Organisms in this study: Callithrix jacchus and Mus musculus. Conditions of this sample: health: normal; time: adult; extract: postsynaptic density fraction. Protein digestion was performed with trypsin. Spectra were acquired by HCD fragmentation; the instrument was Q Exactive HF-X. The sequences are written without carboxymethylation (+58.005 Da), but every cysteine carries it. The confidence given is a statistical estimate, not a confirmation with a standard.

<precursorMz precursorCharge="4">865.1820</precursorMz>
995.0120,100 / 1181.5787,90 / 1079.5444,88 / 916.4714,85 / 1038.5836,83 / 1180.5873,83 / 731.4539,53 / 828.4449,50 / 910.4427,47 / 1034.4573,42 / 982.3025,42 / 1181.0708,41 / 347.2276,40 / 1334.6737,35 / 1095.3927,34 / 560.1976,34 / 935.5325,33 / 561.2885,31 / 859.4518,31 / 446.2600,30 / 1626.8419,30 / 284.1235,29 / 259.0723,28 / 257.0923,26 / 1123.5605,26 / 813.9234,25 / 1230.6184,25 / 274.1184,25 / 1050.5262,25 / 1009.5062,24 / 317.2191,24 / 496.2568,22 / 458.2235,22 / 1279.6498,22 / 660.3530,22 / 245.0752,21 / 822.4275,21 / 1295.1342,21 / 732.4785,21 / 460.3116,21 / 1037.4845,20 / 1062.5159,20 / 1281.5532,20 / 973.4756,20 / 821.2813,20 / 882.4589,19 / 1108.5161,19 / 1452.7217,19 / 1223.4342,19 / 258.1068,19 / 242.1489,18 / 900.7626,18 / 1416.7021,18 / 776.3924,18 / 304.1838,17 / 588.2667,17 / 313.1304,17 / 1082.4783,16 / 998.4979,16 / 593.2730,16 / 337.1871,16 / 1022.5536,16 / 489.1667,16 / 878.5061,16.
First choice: WSGPLSLQEVDEQPQHPLHVTYGGAAVDELGK
Conf.: 0.99
Chemical formula: C154H233N41O50
Intensity explained: 50%
Bond coverage: 18 of 31
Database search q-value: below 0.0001
From protein: Phosphatidylethanolamine-binding protein 1 (PEBP1, F7HLW5)
Protein positions: 8-39
Organism: Callithrix jacchus
Observed mass: 3456.699 Da
Order not fixed by the main ion series: W1-S2, G3-Q8, E12-Q13, P14-Q15, P17-L18, G24-A26, L30-K32
Identified fragments:
242.1489 → internal-LQ
245.0752 → internal-DE
258.1068 → internal-QE
274.1184 → b2
313.1304 → b3-H2O
317.2191 → y3
446.2600 → y4
458.2235 → internal-SLQE
561.2885 → y5
660.3530 → y6
813.9234 → y16 2+
859.4518 → y9
882.4589 → y17 2+
916.4714 → y10
995.0120 → y19 2+
998.4979 → b9
1050.5262 → y20-NH3 2+
1062.5159 → y11-NH3
1079.5444 → y11
1123.5605 → y21 2+
1180.5873 → y12
1181.0708 → y22 2+
1181.5787 → b21-NH3 2+
1230.6184 → y23 2+
1279.6498 → y13
1295.1342 → y24 2+
1416.7021 → y14
1626.8419 → y16